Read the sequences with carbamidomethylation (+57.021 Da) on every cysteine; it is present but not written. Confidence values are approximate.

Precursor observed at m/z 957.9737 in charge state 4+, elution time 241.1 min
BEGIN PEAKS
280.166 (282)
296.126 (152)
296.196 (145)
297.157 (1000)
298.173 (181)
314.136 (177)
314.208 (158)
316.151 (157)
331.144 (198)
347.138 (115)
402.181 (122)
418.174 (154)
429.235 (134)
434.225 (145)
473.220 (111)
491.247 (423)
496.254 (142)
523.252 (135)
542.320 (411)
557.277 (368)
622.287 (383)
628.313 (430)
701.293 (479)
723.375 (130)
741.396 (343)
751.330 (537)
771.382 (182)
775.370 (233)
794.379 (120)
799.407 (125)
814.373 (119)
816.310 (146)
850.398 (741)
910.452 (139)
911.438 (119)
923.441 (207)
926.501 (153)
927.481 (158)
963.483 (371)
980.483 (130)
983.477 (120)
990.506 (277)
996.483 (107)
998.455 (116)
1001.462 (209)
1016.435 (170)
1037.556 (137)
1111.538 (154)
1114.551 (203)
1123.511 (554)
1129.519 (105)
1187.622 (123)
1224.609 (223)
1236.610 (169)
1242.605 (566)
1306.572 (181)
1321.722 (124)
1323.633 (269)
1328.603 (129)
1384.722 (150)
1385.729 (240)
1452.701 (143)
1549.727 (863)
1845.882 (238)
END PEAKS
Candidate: IISLDPSDCLQPLSMQALPAQPESLCIVEMGGTEK with an M+1 precursor
Estimated probability: 90%
Modified residues: only the fixed ones
Formula: C163H271N41O56S4
Matched intensity: 66%
Protein match: Splicing factor 3B subunit 3 (SF3B3, Q15393)
Residues: 616-650
Taxon: Homo sapiens
Measured neutral mass: 3827.866 Da (M+1 peak)
Residues the ladder does not order: I1-S3, L4-D5, P6-C9, P12-L18, P19-Q21, P22-E23, S24-L25, G32-K35
Peaks accounted for:
BEGIN PEAKS
280.166 (282) none
296.126 (152) int(PES-H2O)
296.196 (145) b3-H2O
297.157 (1000) int(PAQ)
298.173 (181) none
314.136 (177) int(PES)
314.208 (158) b3
316.151 (157) int(SLD)
331.144 (198) int(MQA)
347.138 (115) int(SMQ)
402.181 (122) int(CLQ)
418.174 (154) int(SMQA)
429.235 (134) int(ISLD)
434.225 (145) y4
473.220 (111) none
491.247 (423) y5
496.254 (142) none
523.252 (135) int(PAQPE)
542.320 (411) b5
557.277 (368) int(PLSMQ)
622.287 (383) y6
628.313 (430) int(PLSMQA)
701.293 (479) int(PSDCLQ)
723.375 (130) none
741.396 (343) none
751.330 (537) y7
771.382 (182) none
775.370 (233) y14 2+
794.379 (120) none
799.407 (125) none
814.373 (119) none
816.310 (146) none
850.398 (741) y8
910.452 (139) none
911.438 (119) none
923.441 (207) y17 2+
926.501 (153) none
927.481 (158) none
963.483 (371) y9
980.483 (130) none
983.477 (120) none
990.506 (277) none
996.483 (107) none
998.455 (116) none
1001.462 (209) b9
1016.435 (170) none
1037.556 (137) none
1111.538 (154) none
1114.551 (203) b10
1123.511 (554) y10
1129.519 (105) none
1187.622 (123) none
1224.609 (223) none
1236.610 (169) none
1242.605 (566) b11
1306.572 (181) none
1321.722 (124) none
1323.633 (269) y12
1328.603 (129) none
1384.722 (150) none
1385.729 (240) none
1452.701 (143) none
1549.727 (863) y14
1845.882 (238) y17
END PEAKS

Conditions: Sample species: Homo sapiens. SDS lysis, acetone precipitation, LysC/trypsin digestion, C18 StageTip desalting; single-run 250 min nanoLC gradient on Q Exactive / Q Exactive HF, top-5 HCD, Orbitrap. The sample: material: cell line; strain: CAOV3. Cleaved with trypsin. For these spectra the fragmentation method was HCD.